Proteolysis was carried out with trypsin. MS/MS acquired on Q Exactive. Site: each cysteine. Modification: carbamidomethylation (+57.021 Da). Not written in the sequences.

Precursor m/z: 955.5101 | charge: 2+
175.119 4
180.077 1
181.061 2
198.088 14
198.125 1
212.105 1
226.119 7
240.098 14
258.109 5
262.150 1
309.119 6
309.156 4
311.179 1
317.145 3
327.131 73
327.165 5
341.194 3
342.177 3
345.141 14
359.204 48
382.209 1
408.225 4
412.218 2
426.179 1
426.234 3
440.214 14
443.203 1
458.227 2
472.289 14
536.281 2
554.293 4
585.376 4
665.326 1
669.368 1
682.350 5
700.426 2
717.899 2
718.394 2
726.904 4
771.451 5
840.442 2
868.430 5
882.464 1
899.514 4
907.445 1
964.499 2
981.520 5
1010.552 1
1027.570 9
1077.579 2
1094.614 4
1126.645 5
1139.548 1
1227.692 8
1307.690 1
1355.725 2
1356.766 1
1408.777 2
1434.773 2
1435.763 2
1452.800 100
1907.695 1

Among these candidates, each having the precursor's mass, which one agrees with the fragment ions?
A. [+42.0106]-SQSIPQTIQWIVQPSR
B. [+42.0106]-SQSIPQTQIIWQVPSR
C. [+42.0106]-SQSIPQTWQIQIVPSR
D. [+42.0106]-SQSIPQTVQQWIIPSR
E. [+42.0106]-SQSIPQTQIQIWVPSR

D, which is [+42.0106]-SQSIPQTVQQWIIPSR.

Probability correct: 99%
Fragment assignments: y1+ 175.119, y2+ 262.150, y3+ 359.204, y4+ 472.289, y5+ 585.376, y6+ 771.451, y7+ 899.514, y8+ 1027.570, y9+ 1126.645, y10+ 1227.692, y12+ 1452.800, y12++ 726.904, b2+ 258.109, b3+ 345.141, b4+ 458.227, y3-H2O+ 341.194, y3-NH3+ 342.177, y8-NH3+ 1010.552, y11-H2O++ 669.368, y12-NH3+ 1435.763, y12-H2O++ 717.899, y12-NH3++ 718.394, b2-H2O+ 240.098, b3-H2O+ 327.131, b4-H2O+ 440.214, b6-H2O+ 665.326, a3+ 317.145, internal PQ-CO 198.125, internal PQ 226.119, internal PQT-H2O 309.156, internal PQT 327.165, internal QSIP 426.234, internal QQW 443.203, internal PQTVQ 554.293, internal PQTVQQ 682.350